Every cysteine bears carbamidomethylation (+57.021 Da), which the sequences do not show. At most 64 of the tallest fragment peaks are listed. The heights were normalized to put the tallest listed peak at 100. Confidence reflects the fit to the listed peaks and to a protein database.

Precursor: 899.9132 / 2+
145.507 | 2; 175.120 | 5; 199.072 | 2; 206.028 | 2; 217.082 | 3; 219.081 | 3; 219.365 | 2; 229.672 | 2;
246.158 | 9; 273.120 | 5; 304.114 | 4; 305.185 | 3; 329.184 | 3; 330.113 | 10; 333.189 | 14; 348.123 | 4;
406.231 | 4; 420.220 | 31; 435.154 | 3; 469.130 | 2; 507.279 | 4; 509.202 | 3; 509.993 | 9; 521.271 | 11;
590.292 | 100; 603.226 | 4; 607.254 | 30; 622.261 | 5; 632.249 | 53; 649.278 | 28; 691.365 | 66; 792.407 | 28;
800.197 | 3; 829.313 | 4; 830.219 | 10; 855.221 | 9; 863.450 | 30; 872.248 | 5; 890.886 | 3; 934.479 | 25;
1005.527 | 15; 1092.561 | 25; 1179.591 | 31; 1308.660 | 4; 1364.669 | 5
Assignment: MSESGQSSAAATPSTTGTK
ID confidence: 0.99
Close rivals: n/a
Modified residues: none
Mass error: +3.8 ppm
Share of listed intensity explained: 60%
Precursor neutral mass: 1797.812 Da
Annotation: 199.072 = internal SE-H2O, 217.082 = internal SE, 219.081 = b2, 273.120 = internal SGQ, 304.114 = internal SES, 305.185 = y3, 330.113 = b3-H2O, 348.123 = b3, 406.231 = y4, 435.154 = b4, 507.279 = y5, 590.292 = y13++, 691.365 = y7, 792.407 = y8, 863.450 = y9, 934.479 = y10, 1005.527 = y11, 1092.561 = y12, 1179.591 = y13, 1364.669 = y15

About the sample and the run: This one is from Homo sapiens. Fragmentation = HCD.